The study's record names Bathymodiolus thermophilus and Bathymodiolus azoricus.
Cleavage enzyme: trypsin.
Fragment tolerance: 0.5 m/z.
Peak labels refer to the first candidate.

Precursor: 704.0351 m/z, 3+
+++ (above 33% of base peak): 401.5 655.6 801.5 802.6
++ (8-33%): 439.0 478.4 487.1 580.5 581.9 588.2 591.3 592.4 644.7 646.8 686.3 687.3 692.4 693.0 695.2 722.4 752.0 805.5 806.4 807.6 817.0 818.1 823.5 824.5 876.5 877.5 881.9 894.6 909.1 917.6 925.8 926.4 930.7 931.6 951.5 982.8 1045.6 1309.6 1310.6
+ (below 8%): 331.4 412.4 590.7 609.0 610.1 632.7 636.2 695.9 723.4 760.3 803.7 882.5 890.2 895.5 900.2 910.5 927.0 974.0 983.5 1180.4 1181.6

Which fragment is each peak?
y3 +ALK: 331.4
y4 +F: 478.4
y7 +PII: 801.5
y7^2: 401.5
y8 +E: 930.7
y9 +D: 1045.6
y10^2 +N: 580.5
y11^2 +G: 609.0
y12^2 +A: 644.7
y17^2: 917.6
b6: 722.4
b7 +T: 823.5
b8 +A: 894.6
b9 +G: 951.5
b12 +NDE: 1309.6
b12^2: 655.6
b14^2 +PI: 760.3
b15^2 +I: 817.0
b17^2 +FA: 926.4
b18^2 +L: 982.8
b7-18: 805.5
b8-18: 876.5
b11-18^2: 581.9
y13^2 or b13-18^2: 695.2
b6 13C: 723.4
y7 13C: 802.6
b7 13C: 824.5
b8 13C: 895.5
y8 13C: 931.6
b12 13C: 1310.6

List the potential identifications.
YLANM[Oxidation]LTAGNDEPIIFALK, probability 99%

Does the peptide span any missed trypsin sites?
Missed sites: 0.